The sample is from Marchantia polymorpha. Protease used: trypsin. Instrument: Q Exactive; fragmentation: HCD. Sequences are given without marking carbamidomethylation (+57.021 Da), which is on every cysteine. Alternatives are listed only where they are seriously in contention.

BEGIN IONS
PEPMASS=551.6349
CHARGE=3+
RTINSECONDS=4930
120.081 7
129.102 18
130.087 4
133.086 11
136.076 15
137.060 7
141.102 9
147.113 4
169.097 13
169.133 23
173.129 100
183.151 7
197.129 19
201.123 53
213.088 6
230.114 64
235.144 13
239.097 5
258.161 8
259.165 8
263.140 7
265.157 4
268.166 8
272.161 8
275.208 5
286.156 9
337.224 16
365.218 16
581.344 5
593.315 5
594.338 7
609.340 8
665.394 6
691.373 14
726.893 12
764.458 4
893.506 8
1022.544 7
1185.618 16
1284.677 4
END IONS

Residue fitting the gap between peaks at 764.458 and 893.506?
Gap: 129.048 | Match: glutamate (E) | Residue mass: 129.043

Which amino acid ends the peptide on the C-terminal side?
K (lysine).

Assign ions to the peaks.
  147.113 y1 +K
  275.208 y2 +K
  665.394 y6
  764.458 y7 +V
  893.506 y8 +E
  1022.544 y9 +E
  1185.618 y10 +Y
  593.315 y10^2
  1284.677 y11 +V
  691.373 y12^2 +P
  726.893 y13^2 +A
  201.123 b2 +SL
  272.161 b3 +A
  129.102 y1-H2O
  130.087 y1-NH3
  173.129 a2
  141.102 AP-CO internal
  169.097 AP internal
  169.133 PV-CO internal
  197.129 PV internal
  235.144 VY-CO internal
  263.140 VY internal
  268.166 APV internal
  120.081 imm. F
  136.076 imm. Y

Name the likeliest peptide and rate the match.
SLAPVYEEVATAFKK
Estimated confidence: 0.99

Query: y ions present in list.
y1, y2, y6, y7, y8, y9, y10, y11, y12 and y13.

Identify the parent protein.
protein disulfide-isomerase (AXG93_763s1270, A0A176WRD3), residues 180 to 194.

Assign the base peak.
Peak m/z 173.129 -> a2: the first 2 residues (SL), charge 1+, minus CO.